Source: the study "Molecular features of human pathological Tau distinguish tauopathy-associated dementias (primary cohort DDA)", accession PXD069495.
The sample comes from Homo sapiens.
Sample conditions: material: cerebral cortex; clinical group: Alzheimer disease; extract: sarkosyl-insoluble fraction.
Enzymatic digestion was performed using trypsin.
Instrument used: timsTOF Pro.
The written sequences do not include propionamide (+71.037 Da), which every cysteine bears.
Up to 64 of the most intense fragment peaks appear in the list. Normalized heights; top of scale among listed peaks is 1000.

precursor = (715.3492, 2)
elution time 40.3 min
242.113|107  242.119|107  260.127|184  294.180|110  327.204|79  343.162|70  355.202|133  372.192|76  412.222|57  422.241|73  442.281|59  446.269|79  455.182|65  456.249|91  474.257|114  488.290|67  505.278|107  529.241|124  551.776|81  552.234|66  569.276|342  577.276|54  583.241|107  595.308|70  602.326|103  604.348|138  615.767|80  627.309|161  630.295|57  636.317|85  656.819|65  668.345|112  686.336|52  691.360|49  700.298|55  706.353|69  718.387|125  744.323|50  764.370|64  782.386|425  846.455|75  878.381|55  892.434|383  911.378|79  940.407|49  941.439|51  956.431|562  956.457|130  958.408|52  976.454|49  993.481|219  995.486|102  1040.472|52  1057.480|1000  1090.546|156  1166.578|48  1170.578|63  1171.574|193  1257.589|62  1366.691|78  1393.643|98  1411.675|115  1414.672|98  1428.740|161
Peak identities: {"y2": 294.180, "y3": 422.241, "y4": 569.276, "y5": 668.345, "y6": 782.386, "y7": 956.431, "y8": 1057.480, "y8 2+": 529.241, "y9": 1170.578, "y10 2+": 636.317, "b3": 260.127, "b5": 474.257, "y4-CH4SO": 505.278, "y5-CH4SO": 604.348, "y6-CH4SO": 718.387, "y7-CH4SO": 892.434, "y8-CH4SO": 993.481, "y8-NH3": 1040.472, "y9-NH3 2+": 577.276, "y10-H2O 2+": 627.309, "b3-H2O": 242.113, "b4-H2O": 355.202, "b5-H2O": 456.249, "b6-H2O": 630.295, "b7-H2O": 744.323, "parent-H2O 2+": 706.353}
Putative peptide: TGTLTCNVM[Oxidation]QFK (prob. 99%)
Molecular formula: C60H100N16O20S2
Error: +6.8 ppm
Intensity explained: 61%
Backbone bonds with an ion: 9 of 11
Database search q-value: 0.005
Species: Homo sapiens
Observed mass: 1428.684 Da
Order not shown by the fragments: T1-G2, F11-K12